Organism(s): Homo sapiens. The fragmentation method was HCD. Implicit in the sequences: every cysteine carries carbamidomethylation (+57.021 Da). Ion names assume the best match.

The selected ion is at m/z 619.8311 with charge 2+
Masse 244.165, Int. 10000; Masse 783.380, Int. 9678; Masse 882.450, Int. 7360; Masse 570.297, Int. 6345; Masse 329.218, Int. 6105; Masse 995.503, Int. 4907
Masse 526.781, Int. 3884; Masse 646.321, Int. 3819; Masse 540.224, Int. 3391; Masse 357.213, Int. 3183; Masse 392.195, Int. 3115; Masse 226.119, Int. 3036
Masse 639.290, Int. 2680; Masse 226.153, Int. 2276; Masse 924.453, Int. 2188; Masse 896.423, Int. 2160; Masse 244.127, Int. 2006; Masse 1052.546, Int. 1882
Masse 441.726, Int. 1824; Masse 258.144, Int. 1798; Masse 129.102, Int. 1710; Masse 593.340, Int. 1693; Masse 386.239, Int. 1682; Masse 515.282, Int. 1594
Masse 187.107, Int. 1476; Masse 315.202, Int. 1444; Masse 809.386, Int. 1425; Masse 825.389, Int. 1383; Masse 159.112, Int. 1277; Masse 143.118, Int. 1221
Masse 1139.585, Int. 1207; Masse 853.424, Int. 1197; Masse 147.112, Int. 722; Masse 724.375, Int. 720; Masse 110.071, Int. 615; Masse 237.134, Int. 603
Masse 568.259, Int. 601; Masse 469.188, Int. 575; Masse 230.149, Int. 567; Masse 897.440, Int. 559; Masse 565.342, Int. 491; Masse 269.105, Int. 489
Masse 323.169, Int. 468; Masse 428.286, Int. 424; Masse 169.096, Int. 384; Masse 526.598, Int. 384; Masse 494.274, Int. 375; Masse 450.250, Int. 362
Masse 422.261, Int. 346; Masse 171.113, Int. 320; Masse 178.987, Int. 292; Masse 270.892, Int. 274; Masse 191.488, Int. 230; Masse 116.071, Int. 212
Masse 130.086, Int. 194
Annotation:
y1 +K: 147.112
y2 +P: 244.165
y3 +A: 315.202
y4 +A: 386.239
y5 +Q[Deamidated]: 515.282
y6 +M: 646.321
y7 +H: 783.380
y7++: 392.195
y8 +V: 882.450
y8++: 441.726
y10 +GI: 1052.546
y10++: 526.781
y11 +S: 1139.585
y11++: 570.297
b2 +VS: 187.107
b3 +G: 244.127
b4 +I: 357.213
b6 +VH: 593.340
b7 +M: 724.375
b8 +Q[Deamidated]: 853.424
b9 +A: 924.453
b10 +A: 995.503
y1-H2O: 129.102
y1-NH3: 130.086
y2-H2O: 226.153
b2-H2O: 169.096
b3-H2O: 226.119
a2: 159.112
a4: 329.218
a6: 565.342
internal GI-CO: 143.118
internal GI: 171.113
internal VH: 237.134
internal SGI: 258.144
internal HM: 269.105
internal HMQ[Deamidated]A: 469.188
imm. H: 110.071
Suggested sequence: VSGIVHMQ[Deamidated]AAPK - secure
Modified residues: deamidation on Q8
Formula: C54H91N15O16S
Precursor error: -1.0 ppm
Intensity explained: 85%
Bond coverage: 11 of 11
Organism: Homo sapiens
Stretches of unproven order: none